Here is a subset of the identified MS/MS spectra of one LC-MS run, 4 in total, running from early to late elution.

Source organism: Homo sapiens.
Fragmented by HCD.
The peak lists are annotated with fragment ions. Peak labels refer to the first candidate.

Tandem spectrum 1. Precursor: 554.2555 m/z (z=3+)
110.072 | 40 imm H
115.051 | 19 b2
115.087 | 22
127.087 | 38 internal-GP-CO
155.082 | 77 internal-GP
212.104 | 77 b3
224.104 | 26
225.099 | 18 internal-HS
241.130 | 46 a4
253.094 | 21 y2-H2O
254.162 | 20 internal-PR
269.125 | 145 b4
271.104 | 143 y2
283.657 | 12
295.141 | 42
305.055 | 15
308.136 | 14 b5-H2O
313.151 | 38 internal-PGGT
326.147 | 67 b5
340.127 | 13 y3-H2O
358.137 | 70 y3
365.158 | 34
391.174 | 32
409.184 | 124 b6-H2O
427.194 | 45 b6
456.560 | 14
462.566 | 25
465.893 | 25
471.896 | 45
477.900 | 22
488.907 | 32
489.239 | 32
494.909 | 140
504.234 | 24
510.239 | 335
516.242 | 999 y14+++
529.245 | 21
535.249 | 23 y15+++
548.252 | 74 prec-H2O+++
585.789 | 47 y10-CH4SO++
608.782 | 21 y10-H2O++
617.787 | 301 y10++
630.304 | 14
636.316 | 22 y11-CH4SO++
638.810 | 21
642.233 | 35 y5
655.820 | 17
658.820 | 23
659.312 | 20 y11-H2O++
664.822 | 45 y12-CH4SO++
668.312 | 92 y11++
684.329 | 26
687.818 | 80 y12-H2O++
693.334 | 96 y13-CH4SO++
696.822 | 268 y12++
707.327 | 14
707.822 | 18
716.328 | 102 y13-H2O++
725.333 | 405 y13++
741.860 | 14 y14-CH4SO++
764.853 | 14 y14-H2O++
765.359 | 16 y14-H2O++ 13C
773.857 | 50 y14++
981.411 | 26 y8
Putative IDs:
* GGPGGTPRPIEM(+15.99)HSHD: 99%
Monoisotopic mass: 1659.7424 Da
Intensity explained: 78%
Protein match: Conserved oligomeric Golgi complex subunit 6 (COG6, Q9Y2V7)
Residues whose order the peaks leave open: P7-R8, P9-E11, M12-H13, H15-D16

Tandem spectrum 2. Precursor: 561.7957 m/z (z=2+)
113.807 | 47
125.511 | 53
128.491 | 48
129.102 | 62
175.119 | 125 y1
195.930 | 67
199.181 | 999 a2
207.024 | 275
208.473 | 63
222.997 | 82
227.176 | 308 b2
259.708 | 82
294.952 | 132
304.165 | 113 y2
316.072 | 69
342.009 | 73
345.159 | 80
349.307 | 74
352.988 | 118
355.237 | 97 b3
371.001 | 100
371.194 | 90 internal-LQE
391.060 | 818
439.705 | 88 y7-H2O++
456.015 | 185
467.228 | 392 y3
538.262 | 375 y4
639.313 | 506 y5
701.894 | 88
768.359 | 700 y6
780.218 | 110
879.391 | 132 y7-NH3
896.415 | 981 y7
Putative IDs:
* LLQETAYER: 99%
Monoisotopic mass: 1121.5717 Da
Intensity explained: 65%
Protein match: Conserved oligomeric Golgi complex subunit 6 (COG6, Q9Y2V7)
Residues whose order the peaks leave open: none

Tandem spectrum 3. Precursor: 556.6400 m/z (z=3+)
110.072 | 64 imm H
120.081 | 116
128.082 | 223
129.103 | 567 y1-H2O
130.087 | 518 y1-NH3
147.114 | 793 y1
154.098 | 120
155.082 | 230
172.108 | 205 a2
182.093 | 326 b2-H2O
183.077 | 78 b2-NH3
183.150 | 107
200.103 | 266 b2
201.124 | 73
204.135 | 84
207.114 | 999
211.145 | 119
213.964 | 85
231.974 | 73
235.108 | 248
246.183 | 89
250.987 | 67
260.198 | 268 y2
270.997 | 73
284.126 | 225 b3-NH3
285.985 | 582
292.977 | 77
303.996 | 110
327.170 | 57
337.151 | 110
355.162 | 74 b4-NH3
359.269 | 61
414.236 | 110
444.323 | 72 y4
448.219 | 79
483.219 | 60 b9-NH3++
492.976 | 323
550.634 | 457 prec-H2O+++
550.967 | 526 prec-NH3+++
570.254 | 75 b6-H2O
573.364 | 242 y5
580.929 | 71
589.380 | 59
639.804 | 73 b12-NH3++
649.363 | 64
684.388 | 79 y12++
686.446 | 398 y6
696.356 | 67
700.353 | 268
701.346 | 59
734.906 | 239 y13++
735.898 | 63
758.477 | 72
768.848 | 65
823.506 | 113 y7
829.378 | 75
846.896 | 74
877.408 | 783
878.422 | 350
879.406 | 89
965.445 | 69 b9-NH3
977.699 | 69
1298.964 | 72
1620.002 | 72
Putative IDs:
* QATASEKEHLEALLK: 99%
Monoisotopic mass: 1666.8890 Da
Intensity explained: 47%
Protein match: Conserved oligomeric Golgi complex subunit 6 (COG6, Q9Y2V7)
Residues whose order the peaks leave open: Q1-A2, A4-E8, A12-L13

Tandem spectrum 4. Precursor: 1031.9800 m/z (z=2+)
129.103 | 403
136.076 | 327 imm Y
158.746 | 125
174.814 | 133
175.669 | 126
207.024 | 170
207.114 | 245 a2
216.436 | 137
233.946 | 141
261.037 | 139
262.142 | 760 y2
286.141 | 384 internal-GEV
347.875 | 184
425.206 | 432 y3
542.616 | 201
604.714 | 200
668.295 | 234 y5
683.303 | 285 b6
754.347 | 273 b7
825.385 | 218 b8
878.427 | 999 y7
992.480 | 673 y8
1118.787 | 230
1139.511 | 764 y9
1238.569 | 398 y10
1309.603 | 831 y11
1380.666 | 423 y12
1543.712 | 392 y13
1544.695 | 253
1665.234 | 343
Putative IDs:
* AYGEVYAAVM(+15.99)NPINEYKD: 99%
Monoisotopic mass: 2061.9354 Da
Intensity explained: 73%
Protein match: Conserved oligomeric Golgi complex subunit 6 (COG6, Q9Y2V7)
Residues whose order the peaks leave open: A1-V5, P12-I13, N14-E15, K17-D18